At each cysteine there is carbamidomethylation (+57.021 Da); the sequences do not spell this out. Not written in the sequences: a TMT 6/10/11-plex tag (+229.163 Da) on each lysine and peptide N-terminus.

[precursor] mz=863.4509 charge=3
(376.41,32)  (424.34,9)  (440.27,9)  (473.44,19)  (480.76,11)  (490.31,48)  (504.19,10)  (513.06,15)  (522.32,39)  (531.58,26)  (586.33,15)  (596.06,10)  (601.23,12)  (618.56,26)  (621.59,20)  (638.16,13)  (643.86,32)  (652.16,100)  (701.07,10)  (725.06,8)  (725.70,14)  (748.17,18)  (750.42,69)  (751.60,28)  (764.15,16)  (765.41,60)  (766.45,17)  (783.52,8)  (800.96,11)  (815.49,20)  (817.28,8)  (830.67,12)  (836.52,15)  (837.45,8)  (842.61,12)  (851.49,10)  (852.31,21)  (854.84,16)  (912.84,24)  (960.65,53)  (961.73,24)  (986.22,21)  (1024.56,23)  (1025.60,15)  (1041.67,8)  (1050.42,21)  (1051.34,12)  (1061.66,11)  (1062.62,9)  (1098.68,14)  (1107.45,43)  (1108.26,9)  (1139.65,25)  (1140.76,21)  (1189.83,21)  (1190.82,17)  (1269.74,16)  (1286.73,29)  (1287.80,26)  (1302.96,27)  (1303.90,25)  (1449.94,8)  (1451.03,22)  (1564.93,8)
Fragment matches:
| m/z | ion |
|---|---|
| 376.41 | y1 |
| 473.44 | y2-NH3 or b2-NH3 |
| 490.31 | y2 or b2 |
| 513.06 | y6++ |
| 618.56 | y3 |
| 621.59 | b3 |
| 643.86 | y8++ |
| 652.16 | b9++ |
| 725.70 | b10++ |
| 750.42 | b4 |
| 751.60 | b4 iso1 |
| 765.41 | y4 |
| 766.45 | y4 iso1 |
| 912.84 | b13++ |
| 960.65 | b6 |
| 961.73 | b6 iso1 |
| 986.22 | b14++ |
| 1024.56 | y6 |
| 1025.60 | y6 iso1 |
| 1050.42 | y15++ or b15++ |
| 1061.66 | b7 |
| 1062.62 | b7 iso1 |
| 1107.45 | b16++ |
| 1139.65 | y7 |
| 1140.76 | y7 iso1 |
| 1189.83 | b8 |
| 1190.82 | b8 iso1 |
| 1286.73 | y8 |
| 1287.80 | y8 iso1 |
| 1302.96 | b9 |
| 1303.90 | b9 iso1 |
| 1449.94 | b10 |
| 1564.93 | b11 |
Rank 1: FIMEPITQIFDCVM[Oxidation]QNK - 99%
PTMs: oxidation on M14; Chemical formula: C110[13C]8H188N24[15N]2O32S3; Precursor mass error: +2.1 ppm; Explained intensity: 68%; Precursor neutral mass: 2587.331 Da

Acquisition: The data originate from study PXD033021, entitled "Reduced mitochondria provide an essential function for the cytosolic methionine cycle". The sample was prepared from Paratrimastix pyriformis. Sample conditions: material: cells; tmt channels: differential centrifugation subcellular fractions (LOPIT). Protease used: trypsin. The mass spectrometer used was Orbitrap Fusion, with CID as the fragmentation method. The fragment scans are low resolution (about ±0.5 m/z).